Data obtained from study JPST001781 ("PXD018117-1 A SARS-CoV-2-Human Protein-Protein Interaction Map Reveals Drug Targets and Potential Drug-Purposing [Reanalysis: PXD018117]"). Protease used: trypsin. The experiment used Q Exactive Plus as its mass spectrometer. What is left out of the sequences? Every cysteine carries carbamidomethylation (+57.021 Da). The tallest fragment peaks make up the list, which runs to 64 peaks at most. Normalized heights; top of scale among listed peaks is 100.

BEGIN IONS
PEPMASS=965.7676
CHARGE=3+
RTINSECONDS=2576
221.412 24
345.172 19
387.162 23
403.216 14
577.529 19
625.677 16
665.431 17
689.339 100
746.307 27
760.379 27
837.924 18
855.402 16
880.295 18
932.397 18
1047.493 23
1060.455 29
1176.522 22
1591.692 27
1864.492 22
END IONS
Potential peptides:
* RDDPDFWQSVTGSVEEGETAPQAAM(ox)R (90%)
Modified residues: oxidation on M25 | Formula: C121H183N35O46S | Calculated monoisotopic mass: 2894.2777 Da | Matched intensity: 60% | Observed mass: 2894.281 Da | Order taken from the database: R1-D3, P4-F6, S9-E15, G17-T19, P21-R26
Labelled peaks: 689.34 y6; 345.17 y6++; 760.38 y7; 1047.49 y10; 1176.52 y11; 387.16 b3; 746.31 b6; 932.40 b7; 1060.46 b8